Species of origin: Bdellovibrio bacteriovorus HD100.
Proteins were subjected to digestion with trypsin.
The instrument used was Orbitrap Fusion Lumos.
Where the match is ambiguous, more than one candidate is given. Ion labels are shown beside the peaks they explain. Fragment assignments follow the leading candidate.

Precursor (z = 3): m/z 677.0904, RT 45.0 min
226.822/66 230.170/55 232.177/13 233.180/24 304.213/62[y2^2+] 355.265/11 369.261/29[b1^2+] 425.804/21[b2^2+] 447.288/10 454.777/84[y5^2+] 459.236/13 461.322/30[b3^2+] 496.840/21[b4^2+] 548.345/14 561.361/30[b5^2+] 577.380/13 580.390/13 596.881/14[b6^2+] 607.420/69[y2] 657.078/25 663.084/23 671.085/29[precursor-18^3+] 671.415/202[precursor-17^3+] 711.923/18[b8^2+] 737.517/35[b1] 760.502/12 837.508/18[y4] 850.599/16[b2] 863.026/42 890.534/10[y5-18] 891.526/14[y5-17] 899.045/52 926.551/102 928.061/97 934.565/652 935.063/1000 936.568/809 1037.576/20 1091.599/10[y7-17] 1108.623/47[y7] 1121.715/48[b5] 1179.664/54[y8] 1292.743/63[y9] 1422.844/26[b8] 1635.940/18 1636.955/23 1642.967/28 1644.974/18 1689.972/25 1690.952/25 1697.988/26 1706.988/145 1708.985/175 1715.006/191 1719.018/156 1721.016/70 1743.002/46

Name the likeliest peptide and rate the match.
[TMTpro]-K[TMTpro]LAAEATEK[TMTpro]R 99%